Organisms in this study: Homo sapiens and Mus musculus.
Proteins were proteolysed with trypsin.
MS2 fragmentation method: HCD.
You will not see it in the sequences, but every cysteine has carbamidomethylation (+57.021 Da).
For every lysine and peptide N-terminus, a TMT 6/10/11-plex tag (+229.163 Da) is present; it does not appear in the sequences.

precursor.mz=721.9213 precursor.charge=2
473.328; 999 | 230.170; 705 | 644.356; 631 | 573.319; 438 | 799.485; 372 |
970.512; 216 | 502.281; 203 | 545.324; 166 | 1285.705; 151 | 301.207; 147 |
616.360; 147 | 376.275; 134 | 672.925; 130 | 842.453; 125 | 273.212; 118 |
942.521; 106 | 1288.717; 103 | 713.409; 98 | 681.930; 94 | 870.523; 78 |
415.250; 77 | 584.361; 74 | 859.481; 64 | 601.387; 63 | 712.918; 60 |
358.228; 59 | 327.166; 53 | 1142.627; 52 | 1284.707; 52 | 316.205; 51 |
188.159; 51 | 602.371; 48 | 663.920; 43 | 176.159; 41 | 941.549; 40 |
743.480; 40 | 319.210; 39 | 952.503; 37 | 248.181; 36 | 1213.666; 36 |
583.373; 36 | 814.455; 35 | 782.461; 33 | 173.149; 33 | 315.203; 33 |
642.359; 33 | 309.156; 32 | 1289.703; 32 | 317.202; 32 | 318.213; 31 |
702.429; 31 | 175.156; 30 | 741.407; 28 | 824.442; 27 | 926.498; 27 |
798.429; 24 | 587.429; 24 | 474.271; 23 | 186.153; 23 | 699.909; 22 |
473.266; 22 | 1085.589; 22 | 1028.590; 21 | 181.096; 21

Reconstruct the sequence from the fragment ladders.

Precursor m/z = 721.9213, charge = 2+, neutral mass = 1441.828 Da.

y series, read from the C-terminus, starting from water plus a proton (19.018):
y1 376.275: +357.257 = K(+229.16)
y2 473.328: +97.053 = P
y3 601.387: +128.059 = Q
y4 702.429: +101.042 = T
y5 799.485: +97.056 = P
y6 870.523: +71.038 = A
y8 1028.590: +158.067 = possibly A + S, or G + T
y 1142.627: +114.037 = perhaps N, or G + G
What is left from the last y ion to MH+: 300.21 = A with the terminal +229.16

Start at 1.007 (a proton) and follow the b series from the N-terminus:
b1 301.207: +300.200 = A with the terminal +229.16
b2 358.228: +57.021 = G
b3 415.250: +57.022 = G
b4 502.281: +87.031 = S
b5 573.319: +71.038 = A
b6 644.356: +71.037 = A
b7 741.407: +97.051 = P
b8 842.453: +101.046 = T
b9 970.512: +128.059 = Q
Remaining mass between the last b ion and MH+ - H2O: 454.31 = possibly K(+229.16) + P

The peptide AGGSAAPTQPK is the match, with a theoretical mass of 1441.829 Da.

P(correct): 99%
Interpreted peaks:
y1	376.275
y2	473.328
y3	601.387
y4	702.429
y5	799.485
y6	870.523
y8	1028.590
y10	1142.627
b1	301.207
b2	358.228
b3	415.250
b4	502.281
b5	573.319
b6	644.356
b7	741.407
b8	842.453
b9	970.512
y3-H2O	583.373
y3-NH3	584.361
y5-NH3	782.461
b8-H2O	824.442
b9-H2O	952.503
a1	273.212
a5	545.324
a6	616.360
a8	814.455
a9	942.521
prec-H2O^2+	712.918
prec-NH3^2+	713.409
int PTQ-H2O	309.156
int PTQ	327.166
intact tag	230.170